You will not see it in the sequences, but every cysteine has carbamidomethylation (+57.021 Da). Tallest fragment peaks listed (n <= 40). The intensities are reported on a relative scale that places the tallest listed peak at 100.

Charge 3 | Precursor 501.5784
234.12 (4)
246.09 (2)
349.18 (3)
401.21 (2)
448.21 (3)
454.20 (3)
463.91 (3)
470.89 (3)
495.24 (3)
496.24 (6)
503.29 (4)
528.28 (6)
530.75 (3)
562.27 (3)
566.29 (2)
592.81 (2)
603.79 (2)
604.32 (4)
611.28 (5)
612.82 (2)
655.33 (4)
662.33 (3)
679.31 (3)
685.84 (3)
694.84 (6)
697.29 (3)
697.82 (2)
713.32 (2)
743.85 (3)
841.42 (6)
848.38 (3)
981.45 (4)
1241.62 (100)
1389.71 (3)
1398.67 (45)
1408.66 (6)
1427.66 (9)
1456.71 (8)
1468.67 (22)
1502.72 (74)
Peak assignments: y5 at 655.33, y6 at 841.42, y7++ at 528.28, y8++ at 592.81, y9 at 1241.62, y10++ at 694.84, b6 at 848.38, y10-H2O++ at 685.84, a2 at 234.12, p at 1502.72, int GEK[hydroxyisobutyryl] at 401.21
Proposed peptides:
- NFGEK[hydroxyisobutyryl]WEEIHK [probable, 90%]
Modified residues: hydroxyisobutyrylation on K5
Backbone bonds with an ion: 6 of 10
Taxon: Mus musculus
Order not fixed by the main ion series: E7-K11

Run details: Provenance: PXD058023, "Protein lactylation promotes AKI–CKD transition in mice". The biological material was derived from Mus musculus. Sample details: material: kidney. Enzyme: trypsin. Instrument used: timsTOF Pro. Note that fragments of known charge are reported as if singly charged.